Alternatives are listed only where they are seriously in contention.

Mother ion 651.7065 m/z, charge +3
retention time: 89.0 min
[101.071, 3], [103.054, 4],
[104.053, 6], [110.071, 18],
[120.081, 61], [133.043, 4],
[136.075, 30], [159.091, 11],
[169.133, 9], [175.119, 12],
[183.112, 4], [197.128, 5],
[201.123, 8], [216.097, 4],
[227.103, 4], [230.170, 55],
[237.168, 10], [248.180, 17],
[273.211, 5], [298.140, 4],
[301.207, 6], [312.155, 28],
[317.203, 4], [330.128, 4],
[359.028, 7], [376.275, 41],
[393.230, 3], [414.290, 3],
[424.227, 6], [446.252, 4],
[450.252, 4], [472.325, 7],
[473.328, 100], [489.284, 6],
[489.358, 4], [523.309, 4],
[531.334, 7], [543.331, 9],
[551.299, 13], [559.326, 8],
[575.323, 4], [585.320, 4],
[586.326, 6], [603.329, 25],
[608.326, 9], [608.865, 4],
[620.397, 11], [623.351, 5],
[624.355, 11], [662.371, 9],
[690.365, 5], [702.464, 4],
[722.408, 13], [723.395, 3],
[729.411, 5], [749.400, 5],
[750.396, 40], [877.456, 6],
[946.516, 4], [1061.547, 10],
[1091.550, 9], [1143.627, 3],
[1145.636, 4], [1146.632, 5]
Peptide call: (+229.16)-ATSNFPVDLSAFPK(+229.16) at M+1 (confidence 80%); or (+229.16)-SLTMSQVDLYIPK(+229.16) (confidence 15%)
The fragments do not clearly separate these candidates.
Annotation, assuming the first: y1 = 376.275, y2 = 473.328, y2(2+) = 237.168, y3 = 620.397, y13(3+) = 551.299, b1 = 301.207, b3 = 489.284, b4 = 603.329, b5 = 750.396, b7 = 946.516, b8 = 1061.547, y11-H2O(2+) = 723.395, b4-H2O = 585.320, a1 = 273.211, a5 = 722.408, int PV-CO = 169.133, int LS-H2O = 183.112, int PV = 197.128, int LS = 201.123, int PVD = 312.155, immonium F = 120.081, whole tag = 230.170, b4-H2O+i = 586.326

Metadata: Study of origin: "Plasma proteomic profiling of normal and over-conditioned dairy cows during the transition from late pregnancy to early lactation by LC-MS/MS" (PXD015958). Sample: Bos taurus. Sample conditions: strain: Holstein; material: blood plasma. The protein sample was treated with trypsin for digestion. Recorded on Q Exactive Plus.